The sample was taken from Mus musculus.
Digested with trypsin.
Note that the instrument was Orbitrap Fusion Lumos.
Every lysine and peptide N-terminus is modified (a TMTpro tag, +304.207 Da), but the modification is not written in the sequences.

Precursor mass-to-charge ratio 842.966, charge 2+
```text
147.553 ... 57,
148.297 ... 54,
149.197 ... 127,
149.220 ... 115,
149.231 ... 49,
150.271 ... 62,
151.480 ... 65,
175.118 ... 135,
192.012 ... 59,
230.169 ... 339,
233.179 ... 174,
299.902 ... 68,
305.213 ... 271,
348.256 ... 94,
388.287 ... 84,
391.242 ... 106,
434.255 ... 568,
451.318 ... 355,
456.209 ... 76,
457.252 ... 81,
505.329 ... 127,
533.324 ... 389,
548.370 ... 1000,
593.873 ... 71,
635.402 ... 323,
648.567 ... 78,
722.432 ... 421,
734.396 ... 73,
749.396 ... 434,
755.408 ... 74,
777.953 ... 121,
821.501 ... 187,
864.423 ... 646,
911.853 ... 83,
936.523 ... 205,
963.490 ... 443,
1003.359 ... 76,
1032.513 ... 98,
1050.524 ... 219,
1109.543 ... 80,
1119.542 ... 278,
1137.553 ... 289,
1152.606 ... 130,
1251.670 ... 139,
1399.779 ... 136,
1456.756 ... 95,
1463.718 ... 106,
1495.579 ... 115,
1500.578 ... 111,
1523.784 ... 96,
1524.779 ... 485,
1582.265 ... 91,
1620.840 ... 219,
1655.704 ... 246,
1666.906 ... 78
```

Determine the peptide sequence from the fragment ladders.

The precursor at m/z 842.966 with charge 2+ has a neutral mass of 1683.917 Da.

y series, reading in from the C-terminus, initial value water plus a proton (19.018):
y1 451.318: +432.300 = K(+304.21)
y2 548.370: +97.052 = P
y3 635.402: +87.032 = S
y4 722.432: +87.030 = S
y5 821.501: +99.069 = V
y6 936.523: +115.022 = D
y8 1152.606: +216.083 = a gap (could be C + L/I, or D + T, or E + S, in either order)
y9 1251.670: +99.064 = V
Subtract the last y ion from the whole peptide (MH+): 433.25 = E with the terminal +304.21

The b series goes from the N-terminus, and its starting value is a proton (1.007):
b1 434.255: +433.248 = E with the terminal +304.21
b2 533.324: +99.069 = V
b4 749.396: +216.072 = a gap (could be D + T, or E + S, in either order)
b5 864.423: +115.027 = D
b6 963.490: +99.067 = V
b7 1050.524: +87.034 = S
b8 1137.553: +87.029 = S
Whole peptide (MH+, less water) minus the last b ion: 529.36 = a gap (could be K(+304.21) + P, in either order)

Together the steps give EV<gap 216.072>DVSSPK, with each open stretch written as its mass.

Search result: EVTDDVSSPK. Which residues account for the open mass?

TD accounts for the 216.072 gap (calc. 216.075).
Total: 1683.918 Da calculated, 1683.917 Da from the precursor.

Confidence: high, 99%
Marked peaks:
ion	m/z
intact tag	305.213
b1	434.255
y1	451.318
a2	505.329
b2	533.324
y2	548.370
y3	635.402
y4	722.432
b4	749.396
y5	821.501
b5	864.423
y6	936.523
b6	963.490
b7-18	1032.513
b7	1050.524
b8-18	1119.542
b8	1137.553
y8	1152.606
y9	1251.670